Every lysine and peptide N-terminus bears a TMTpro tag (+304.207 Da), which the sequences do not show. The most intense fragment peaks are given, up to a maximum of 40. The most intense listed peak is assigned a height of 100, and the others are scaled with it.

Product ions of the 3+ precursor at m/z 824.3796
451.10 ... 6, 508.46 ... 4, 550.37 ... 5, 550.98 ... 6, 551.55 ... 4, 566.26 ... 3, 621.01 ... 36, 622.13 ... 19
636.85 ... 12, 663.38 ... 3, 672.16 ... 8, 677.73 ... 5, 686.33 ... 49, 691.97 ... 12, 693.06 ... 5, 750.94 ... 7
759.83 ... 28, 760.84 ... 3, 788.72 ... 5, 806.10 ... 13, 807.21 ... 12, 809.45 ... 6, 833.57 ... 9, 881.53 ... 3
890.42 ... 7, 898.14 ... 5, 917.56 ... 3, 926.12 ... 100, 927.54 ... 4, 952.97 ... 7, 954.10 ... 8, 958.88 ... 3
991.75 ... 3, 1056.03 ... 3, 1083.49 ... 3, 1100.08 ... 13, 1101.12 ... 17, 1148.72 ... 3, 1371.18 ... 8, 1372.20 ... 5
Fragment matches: 621.01 -> y5, 691.97 -> y6, 806.10 -> y7, 750.94 -> b4, 898.14 -> b5, 636.85 -> b9 2+, 759.83 -> b11 2+, 833.57 -> b12 2+, 926.12 -> b14 2+, 1148.72 -> b18 2+, 686.33 -> y12 2+ or b10 2+, 1100.08 -> y9 or b7, 622.13 -> y5 iso1, 693.06 -> y6 iso1
Plausible peptides:
* NM[Oxidation]GQFSDDGVFFNAPYGER, 0.99
Elemental formula: C103[13C]7H156N26[15N]2O35S
Calculated mass: 2470.1184 Da
Bond coverage: 8 of 18
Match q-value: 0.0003
Neutral mass: 2470.117 Da
Residues the ladder does not order: N1-Q4, S6-G9, V10-F11, P15-E18

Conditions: organism=Bacillus phage SPO1. Experimental condition: material: phage-infected cell lysate; extract: soluble protein after heat treatment (PISA); multiplexed conditions: buffer control, 3′3′-cGAMP 200 µM, 3′3′-cGG 200 µM; heat gradient 48–58 °C. Protease used: trypsin. Peptides were fragmented with CID and the spectra were recorded on Orbitrap Eclipse. The fragment scans are low resolution (about ±0.5 m/z).